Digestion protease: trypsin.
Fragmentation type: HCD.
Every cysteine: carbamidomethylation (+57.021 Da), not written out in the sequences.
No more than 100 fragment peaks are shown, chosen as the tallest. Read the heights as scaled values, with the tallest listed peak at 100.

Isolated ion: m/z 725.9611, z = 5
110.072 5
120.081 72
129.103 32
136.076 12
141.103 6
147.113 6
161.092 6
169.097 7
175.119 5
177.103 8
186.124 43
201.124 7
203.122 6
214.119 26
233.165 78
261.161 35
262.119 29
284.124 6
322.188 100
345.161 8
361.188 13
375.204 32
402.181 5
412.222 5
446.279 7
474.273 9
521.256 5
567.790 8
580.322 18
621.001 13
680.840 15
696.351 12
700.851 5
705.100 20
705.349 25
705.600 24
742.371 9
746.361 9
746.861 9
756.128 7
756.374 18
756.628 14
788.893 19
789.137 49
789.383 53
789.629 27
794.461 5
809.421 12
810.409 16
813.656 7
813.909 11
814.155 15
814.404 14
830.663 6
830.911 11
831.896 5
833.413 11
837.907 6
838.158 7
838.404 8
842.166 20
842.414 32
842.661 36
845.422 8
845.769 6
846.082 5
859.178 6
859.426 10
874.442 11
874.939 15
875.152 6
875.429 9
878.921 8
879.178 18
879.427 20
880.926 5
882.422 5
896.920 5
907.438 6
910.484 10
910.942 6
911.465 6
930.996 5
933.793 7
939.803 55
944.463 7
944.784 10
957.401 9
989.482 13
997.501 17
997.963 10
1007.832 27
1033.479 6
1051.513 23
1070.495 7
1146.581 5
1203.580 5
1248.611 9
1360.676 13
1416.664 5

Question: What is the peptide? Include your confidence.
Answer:
  IFNVMGFPADKDWEDIKKMPEHSTLMKDFR | 99%

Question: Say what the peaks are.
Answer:
immonium H: 110.072
immonium F: 120.081
y1: 175.119
a2: 233.165
b2: 261.161
internal PAD: 284.124
y2: 322.188
internal NVM: 345.161
internal FNV: 361.188
b3: 375.204
internal NVMG: 402.181
internal PADK: 412.222
a4: 446.279
b4: 474.273
y9++: 567.790
y15+++: 621.001
y11++: 680.840
y5: 696.351
y12++: 746.361
y12++ isotope: 746.861
y13++: 810.409
y20+++: 845.422
y22+++: 907.438
y7: 910.484
y15++: 930.996
y23+++: 939.803
y25+++: 1007.832
y26+++: 1051.513
y19++: 1203.580
y11: 1360.676

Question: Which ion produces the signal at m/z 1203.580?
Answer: m/z 1203.580 is labelled y19++, which refers to the last 19 residues (DWEDIKKMPEHSTLMKDFR), charge 2+.

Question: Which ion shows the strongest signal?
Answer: Peak at m/z 322.188, assigned y2: the last 2 residues (FR), charge 1+.